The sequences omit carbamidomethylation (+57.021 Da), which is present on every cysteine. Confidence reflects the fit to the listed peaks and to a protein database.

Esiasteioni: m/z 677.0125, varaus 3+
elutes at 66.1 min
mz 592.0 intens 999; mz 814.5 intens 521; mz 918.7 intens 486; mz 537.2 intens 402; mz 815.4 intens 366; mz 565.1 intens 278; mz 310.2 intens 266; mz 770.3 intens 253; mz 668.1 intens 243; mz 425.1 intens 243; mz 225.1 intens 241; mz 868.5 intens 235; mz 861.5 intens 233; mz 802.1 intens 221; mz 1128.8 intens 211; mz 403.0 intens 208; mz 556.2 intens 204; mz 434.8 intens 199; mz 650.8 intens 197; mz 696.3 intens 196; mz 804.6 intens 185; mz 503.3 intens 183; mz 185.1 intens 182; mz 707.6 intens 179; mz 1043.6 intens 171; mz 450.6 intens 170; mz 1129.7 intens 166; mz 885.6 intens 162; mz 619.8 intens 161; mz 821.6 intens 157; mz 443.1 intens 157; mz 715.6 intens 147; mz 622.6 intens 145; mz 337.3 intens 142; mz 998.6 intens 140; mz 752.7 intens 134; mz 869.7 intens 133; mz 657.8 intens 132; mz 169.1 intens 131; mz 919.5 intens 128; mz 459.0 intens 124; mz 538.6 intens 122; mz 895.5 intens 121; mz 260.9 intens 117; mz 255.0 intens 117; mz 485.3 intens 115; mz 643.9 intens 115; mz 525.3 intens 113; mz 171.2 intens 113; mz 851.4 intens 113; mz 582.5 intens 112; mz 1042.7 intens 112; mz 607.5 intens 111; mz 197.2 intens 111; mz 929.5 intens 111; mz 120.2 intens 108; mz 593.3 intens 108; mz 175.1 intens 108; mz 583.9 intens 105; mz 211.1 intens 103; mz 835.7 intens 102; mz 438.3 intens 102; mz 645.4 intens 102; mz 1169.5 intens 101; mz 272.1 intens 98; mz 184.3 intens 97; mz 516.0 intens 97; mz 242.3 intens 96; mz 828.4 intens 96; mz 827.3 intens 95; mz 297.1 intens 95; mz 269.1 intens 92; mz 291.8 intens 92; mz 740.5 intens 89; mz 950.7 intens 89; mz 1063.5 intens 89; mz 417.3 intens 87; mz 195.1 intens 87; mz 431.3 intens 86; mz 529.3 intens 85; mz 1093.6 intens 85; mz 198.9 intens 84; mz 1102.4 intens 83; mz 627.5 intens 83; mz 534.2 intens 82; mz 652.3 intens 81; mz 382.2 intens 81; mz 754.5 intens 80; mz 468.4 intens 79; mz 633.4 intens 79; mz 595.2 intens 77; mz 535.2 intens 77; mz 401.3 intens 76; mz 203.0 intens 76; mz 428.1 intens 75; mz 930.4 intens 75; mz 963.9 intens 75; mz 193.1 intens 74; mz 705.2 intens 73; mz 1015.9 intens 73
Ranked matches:
#1 TQAQNGGGGGGLLGGPGLSGAFR	very high, 99%
Molecular formula: C85H137N29O29
Calculated monoisotopic mass: 2028.0137 Da
Explained intensity: 17%
Backbone bonds with an ion: 10 of 22
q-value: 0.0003
Species: Methylorubrum extorquens
Measured neutral mass: 2028.016 Da
Residues the ladder does not order: T1-G6, G17-L18, S19-F22
Matched peaks:
m/z 120.2: F immonium
m/z 175.1: y1+
m/z 401.3: a4+
m/z 537.2: y5+
m/z 633.4: y6-NH3+
m/z 707.6: y7+
m/z 715.6: y17++
m/z 754.5: b9-NH3+
m/z 804.6: y8+
m/z 828.4: b10+
m/z 861.5: y9+
m/z 885.6: b11+
m/z 918.7: y10+
m/z 919.5: y10+ M+1
m/z 998.6: b12+

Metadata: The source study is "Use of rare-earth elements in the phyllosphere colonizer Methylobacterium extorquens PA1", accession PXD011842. The sample under study is from Methylorubrum extorquens PA1. Experimental condition: strain: PA1; material: bacterial cells. Protease used: trypsin. The instrument in this experiment was Orbitrap Fusion; ions were fragmented by HCD. The fragment scans are low resolution (about ±0.5 m/z).